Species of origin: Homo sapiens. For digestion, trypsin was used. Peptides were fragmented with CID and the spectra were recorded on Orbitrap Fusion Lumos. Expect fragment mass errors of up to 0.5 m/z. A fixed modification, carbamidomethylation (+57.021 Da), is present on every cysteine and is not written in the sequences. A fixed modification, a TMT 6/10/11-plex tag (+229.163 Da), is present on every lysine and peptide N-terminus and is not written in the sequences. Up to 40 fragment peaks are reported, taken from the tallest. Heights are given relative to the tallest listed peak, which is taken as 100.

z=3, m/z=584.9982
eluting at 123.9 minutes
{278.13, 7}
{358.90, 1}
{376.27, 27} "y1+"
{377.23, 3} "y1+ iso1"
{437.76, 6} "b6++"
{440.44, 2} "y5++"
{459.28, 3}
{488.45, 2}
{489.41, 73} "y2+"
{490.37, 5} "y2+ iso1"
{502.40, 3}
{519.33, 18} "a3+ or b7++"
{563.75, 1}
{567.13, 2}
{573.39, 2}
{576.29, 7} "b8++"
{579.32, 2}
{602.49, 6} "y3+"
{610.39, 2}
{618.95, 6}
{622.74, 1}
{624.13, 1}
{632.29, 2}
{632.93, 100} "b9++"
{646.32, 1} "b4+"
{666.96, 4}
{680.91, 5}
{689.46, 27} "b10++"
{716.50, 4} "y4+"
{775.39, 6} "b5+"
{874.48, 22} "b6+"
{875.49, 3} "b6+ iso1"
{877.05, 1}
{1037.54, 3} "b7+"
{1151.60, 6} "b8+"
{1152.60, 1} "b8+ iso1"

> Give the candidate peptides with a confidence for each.
DSDVEVYNIIK
Conf.: confident, 99%